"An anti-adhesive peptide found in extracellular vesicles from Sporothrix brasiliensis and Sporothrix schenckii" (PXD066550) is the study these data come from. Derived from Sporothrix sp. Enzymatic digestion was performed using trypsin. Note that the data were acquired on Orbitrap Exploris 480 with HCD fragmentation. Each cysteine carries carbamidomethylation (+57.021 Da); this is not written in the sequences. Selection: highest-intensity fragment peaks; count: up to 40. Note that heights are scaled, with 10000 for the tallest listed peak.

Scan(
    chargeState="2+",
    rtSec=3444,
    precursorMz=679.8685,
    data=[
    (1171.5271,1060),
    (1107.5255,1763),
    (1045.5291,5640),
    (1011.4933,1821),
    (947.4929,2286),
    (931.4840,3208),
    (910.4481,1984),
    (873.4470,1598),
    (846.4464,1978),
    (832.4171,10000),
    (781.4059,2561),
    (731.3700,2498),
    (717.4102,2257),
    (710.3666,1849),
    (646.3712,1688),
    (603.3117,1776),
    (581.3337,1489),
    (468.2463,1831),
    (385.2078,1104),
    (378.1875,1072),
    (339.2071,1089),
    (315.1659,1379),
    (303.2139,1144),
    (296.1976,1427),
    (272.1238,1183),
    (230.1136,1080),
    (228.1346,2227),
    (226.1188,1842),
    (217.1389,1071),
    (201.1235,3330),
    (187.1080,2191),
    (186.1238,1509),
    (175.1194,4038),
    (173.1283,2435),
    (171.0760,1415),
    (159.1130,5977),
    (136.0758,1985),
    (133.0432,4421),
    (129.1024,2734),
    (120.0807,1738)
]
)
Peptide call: LSINVTQAEVER (prob. 99%)
Modifications: none | Calculated mass: 1357.7201 Da | Precursor error: +1.7 ppm | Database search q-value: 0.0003 | Protein match: mitochondrial processing peptidase (MAS1, A0ABP0D6H5) | Protein positions: 376-387 | Precursor neutral mass: 1357.722 Da | Residues whose order the peaks leave open: L1-S2, A8-E11
Peak assignments: 175.1194: y1 | 603.3117: y5 | 731.3700: y6 | 832.4171: y7 | 931.4840: y8 | 1045.5291: y9 | 201.1235: b2 | 296.1976: b3-H2O | 173.1283: a2 | 315.1659: int SIN